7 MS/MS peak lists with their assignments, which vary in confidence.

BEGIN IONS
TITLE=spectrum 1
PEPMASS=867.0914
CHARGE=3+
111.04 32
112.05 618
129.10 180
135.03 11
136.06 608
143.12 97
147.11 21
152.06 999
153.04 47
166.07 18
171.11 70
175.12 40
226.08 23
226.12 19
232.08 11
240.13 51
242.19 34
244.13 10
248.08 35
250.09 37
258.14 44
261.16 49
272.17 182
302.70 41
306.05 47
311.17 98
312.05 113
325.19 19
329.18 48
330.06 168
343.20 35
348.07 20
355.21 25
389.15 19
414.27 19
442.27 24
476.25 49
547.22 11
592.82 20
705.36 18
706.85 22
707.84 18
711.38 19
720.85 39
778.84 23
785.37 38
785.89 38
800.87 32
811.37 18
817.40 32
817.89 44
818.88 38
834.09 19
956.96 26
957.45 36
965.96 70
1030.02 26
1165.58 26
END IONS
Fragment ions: 129.10 = y1-H2O, 311.17 = b4-H2O, 143.12 = a2, 965.96 = y19-H3PO4^2, 171.11 = b2, 240.13 = b3-H2O, 476.25 = y4, 261.16 = y2, 329.18 = b4, 258.14 = b3, 1030.02 = y20-H3PO4^2, 1165.58 = y23-H3PO4^2, 442.27 = b5, 147.11 = y1, 414.27 = a5, 705.36 = y6, 244.13 = y2-NH3
Hits:
- AVSALKPTRPSSSASAS[Phospho]SQTQSQNK with an M+1 precursor | very low, 30%
- AVSALKPTRPSSSASASS[Phospho]QTQSQNK with an M+1 precursor | very low, 20%
- AVSALKPTRPSSSAS[Phospho]ASSQTQSQNK with an M+1 precursor | very low, 20%
- AVSALKPTRPSSS[Phospho]ASASSQTQSQNK with an M+1 precursor | very low, 5%
The doubt is over which residue is modified.

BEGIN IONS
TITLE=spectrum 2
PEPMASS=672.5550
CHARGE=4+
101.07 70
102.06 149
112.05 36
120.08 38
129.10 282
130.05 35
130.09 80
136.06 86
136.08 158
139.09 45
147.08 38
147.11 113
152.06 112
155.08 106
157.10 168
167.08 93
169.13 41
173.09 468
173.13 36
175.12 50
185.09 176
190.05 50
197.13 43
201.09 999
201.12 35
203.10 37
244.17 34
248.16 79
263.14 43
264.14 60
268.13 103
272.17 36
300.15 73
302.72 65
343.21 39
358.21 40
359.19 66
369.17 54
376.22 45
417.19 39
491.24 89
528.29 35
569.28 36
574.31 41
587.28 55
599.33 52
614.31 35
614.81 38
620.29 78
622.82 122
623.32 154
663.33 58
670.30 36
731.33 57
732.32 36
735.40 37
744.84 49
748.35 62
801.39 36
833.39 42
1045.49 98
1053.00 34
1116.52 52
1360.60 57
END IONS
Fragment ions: 201.09 = b2, 173.09 = a2, 129.10 = y1-H2O, 185.09 = internal PS, 157.10 = internal PS-CO, 102.06 = imm(E), 147.11 = y1, 1045.49 = y9-H3PO4, 167.08 = internal PS-H2O, 491.24 = y4, 130.09 = y1-NH3, 248.16 = y2, 620.29 = y5, 300.15 = b3, 101.07 = imm(Q), 359.19 = y3-NH3, 748.35 = y6, 663.33 = b13-H2O^2, 731.33 = y6-NH3, 1360.60 = y12-H3PO4, 1116.52 = y10-H3PO4, 744.84 = y13-H3PO4^2, 376.22 = y3, 197.13 = internal VP, 169.13 = internal VP-CO, 358.21 = y3-H2O, 203.10 = internal TT, 801.39 = y14-H3PO4^2, 1053.00 = y19-H3PO4^2
Hits:
- AEVPSTTEATLKDEALS[Phospho]DQEDQTK with an M+1 precursor | high, 99%

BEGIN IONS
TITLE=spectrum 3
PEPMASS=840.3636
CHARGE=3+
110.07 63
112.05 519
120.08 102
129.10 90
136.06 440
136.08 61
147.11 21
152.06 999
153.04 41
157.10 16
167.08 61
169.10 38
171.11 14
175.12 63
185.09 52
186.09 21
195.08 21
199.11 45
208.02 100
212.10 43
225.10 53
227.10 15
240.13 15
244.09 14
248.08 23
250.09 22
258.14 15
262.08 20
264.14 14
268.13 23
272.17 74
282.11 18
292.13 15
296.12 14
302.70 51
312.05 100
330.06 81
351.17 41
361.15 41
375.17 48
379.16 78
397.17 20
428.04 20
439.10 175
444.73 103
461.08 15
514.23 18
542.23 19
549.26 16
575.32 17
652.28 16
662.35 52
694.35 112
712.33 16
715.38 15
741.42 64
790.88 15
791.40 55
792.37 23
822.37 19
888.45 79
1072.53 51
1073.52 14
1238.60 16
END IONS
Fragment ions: 444.73 = y8^2, 888.45 = y8, 272.17 = y2, 175.12 = y1, 791.40 = y7, 662.35 = y6, 1072.53 = y10, 186.09 = b2, 575.32 = y5, 1238.60 = y12-H3PO4
Hits:
- ANTSLDM[Oxidation]ASSTSPS[Phospho]PSPESTTTPR with an M+1 precursor | very low, 35%
- ANTSLDM[Oxidation]ASSTS[Phospho]PSPSPESTTTPR with an M+1 precursor | very low, 35%
The doubt is over which residue is modified.

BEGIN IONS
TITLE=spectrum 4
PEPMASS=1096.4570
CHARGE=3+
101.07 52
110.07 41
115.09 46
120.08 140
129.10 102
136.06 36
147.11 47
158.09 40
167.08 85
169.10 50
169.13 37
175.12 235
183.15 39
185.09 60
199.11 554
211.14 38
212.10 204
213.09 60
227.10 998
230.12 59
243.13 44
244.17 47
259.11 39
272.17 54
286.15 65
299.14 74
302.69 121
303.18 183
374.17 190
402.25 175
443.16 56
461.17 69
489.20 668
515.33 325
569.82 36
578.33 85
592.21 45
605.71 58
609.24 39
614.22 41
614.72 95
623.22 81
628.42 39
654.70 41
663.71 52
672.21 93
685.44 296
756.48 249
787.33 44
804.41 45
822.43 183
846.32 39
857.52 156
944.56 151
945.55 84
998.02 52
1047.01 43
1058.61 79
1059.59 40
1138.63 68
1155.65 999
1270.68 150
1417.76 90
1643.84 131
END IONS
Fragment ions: 1155.65 = y11, 227.10 = internal PE, 489.20 = internal PEFD, 199.11 = internal PE-CO, 515.33 = y4, 685.44 = y6, 756.48 = y7, 175.12 = y1, 212.10 = b2-H2O, 374.17 = internal PEF, 822.43 = y15^2, 303.18 = y2, 402.25 = y3, 857.52 = y8, 944.56 = y9, 1270.68 = y12, 120.08 = imm(F), 1643.84 = y15, 1417.76 = y13, 578.33 = y11^2, 1058.61 = y10, 299.14 = internal PNS, 461.17 = b4-NH3, 1138.63 = y11-NH3, 286.15 = y2-NH3, 213.09 = b2-NH3, 230.12 = b2, 101.07 = a1, 592.21 = b5-NH3, 158.09 = y1-NH3, 183.15 = internal IP-CO, 628.42 = y5, 609.24 = b5, 211.14 = internal IP, 569.82 = y11-NH3^2
Hits:
- QTTM[Oxidation]MS[Phospho]NAS[Phospho]DDTAIPEFDPNSTAGILVQR with an M+1 precursor | very low, 25%
- QTTM[Oxidation]MS[Phospho]N[Deamidated]AS[Phospho]DDTAIPEFDPNSTAGILVQR | very low, 25%
- QTTM[Oxidation]MS[Phospho]NASDDT[Phospho]AIPEFDPNSTAGILVQR with an M+1 precursor | very low, 20%
- QTTM[Oxidation]MSNAS[Phospho]DDT[Phospho]AIPEFDPNSTAGILVQR with an M+1 precursor | very low, 15%

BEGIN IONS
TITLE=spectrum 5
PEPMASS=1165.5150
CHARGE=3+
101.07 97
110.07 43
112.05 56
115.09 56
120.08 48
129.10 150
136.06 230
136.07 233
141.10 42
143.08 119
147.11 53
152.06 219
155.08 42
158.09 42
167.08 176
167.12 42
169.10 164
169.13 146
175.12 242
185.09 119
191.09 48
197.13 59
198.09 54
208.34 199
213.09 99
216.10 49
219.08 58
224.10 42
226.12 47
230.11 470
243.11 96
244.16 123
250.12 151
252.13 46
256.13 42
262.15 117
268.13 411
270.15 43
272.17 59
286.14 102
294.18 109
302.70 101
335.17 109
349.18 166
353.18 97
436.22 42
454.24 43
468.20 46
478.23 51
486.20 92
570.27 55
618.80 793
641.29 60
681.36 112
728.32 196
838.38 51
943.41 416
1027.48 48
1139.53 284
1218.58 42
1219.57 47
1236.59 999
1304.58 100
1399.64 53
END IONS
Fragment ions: 1236.59 = y11, 618.80 = y11^2, 943.41 = y8, 1139.53 = y10, 175.12 = y1, 136.07 = imm(Y), 728.32 = y6, 167.08 = internal PS-H2O, 349.18 = y3, 169.10 = internal PA, 169.13 = internal PV-CO, 185.09 = internal PS, 262.15 = y2, 294.18 = internal PPV, 353.18 = internal TPPG, 101.07 = imm(Q), 243.11 = internal QN, 486.20 = b5-H3PO4, 641.29 = y5, 197.13 = internal PV, 219.08 = b2, 570.27 = y10^2, 198.09 = internal QS-H2O, 1399.64 = y12, 838.38 = y7-H2O, 478.23 = y4, 216.10 = internal QS, 191.09 = a2, 1219.57 = y11-H2O iso1, 252.13 = internal PPG, 270.15 = internal PAT, 141.10 = internal PA-CO, 1218.58 = y11-H2O, 158.09 = y1-NH3, 155.08 = internal PG
Hits:
- SMPST[Phospho]PATTPPGSTIQSMQNYPPVSQSYESSR with an M+1 precursor | very low, 30%
- SMPSTPATT[Phospho]PPGSTIQSMQNYPPVSQSYESSR with an M+1 precursor | very low, 25%
- SMPS[Phospho]TPATTPPGSTIQSMQNYPPVSQSYESSR with an M+1 precursor | very low, 15%
- SMPSTPAT[Phospho]TPPGSTIQSMQNYPPVSQSYESSR with an M+1 precursor | very low, 10%
The doubt is over which residue is modified.

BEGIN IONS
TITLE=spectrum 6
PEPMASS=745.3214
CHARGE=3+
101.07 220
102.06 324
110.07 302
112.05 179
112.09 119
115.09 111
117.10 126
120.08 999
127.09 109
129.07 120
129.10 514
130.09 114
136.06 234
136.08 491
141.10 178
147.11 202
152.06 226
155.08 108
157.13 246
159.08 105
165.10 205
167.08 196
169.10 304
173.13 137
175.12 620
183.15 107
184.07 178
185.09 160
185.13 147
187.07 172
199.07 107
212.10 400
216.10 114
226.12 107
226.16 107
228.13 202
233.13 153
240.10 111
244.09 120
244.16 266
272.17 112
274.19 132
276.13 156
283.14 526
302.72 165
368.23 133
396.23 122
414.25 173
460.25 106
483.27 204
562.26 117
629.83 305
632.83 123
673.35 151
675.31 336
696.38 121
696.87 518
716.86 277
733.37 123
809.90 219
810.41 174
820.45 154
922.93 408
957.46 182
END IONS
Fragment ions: 175.12 = y1, 283.14 = b3, 136.08 = imm(Y), 212.10 = b2, 675.31 = y12-H3PO4^2, 102.06 = imm(E), 110.07 = imm(H), 368.23 = a4, 274.19 = y2, 396.23 = b4, 696.38 = y6, 112.09 = imm(R-NH3), 562.26 = y10-H3PO4^2, 460.25 = y4
Hits:
- PNAIMPYPES[Phospho]NDEHVGEVR | medium, 65%

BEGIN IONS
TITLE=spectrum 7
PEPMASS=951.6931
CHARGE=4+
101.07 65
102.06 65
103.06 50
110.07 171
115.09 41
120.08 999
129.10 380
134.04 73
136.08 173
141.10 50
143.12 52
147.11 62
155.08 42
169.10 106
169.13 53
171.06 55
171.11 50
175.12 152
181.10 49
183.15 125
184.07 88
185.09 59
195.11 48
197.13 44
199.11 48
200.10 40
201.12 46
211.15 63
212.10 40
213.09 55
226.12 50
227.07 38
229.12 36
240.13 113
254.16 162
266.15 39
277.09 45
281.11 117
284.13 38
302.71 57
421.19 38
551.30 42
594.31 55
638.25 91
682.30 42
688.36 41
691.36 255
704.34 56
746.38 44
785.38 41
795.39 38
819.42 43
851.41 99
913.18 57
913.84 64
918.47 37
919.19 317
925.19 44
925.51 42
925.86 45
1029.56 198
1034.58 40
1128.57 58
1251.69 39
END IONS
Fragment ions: 120.08 = imm(F), 691.36 = y6, 1029.56 = y9, 136.08 = imm(Y), 110.07 = imm(H), 175.12 = y1, 240.13 = internal PAA, 638.25 = internal PTYM[Oxidation]E, 102.06 = imm(E), 101.07 = imm(Q), 594.31 = y5, 819.42 = y7, 266.15 = internal PPA, 795.39 = b8-H2O
Hits:
- FGFGGISFPTYM[Oxidation]EPPAAQQQTS[Phospho]PTHPIQPPGHQR with an M+1 precursor | very low, 25%
- FGFGGISFPTY[Phospho]M[Oxidation]EPPAAQQQTSPTHPIQPPGHQR with an M+1 precursor | very low, 10%
- FGFGGIS[Phospho]FPTYM[Oxidation]EPPAAQQQTSPTHPIQPPGHQR with an M+1 precursor | very low, 10%
- FGFGGISFPTYM[Oxidation]EPPAAQQQT[Phospho]SPTHPIQPPGHQR with an M+1 precursor | very low, 5%
The doubt is over which residue is modified.

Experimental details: Sample source (organism): Neurospora crassa. The protease used was trypsin. Measurements were performed with Q Exactive as the instrument.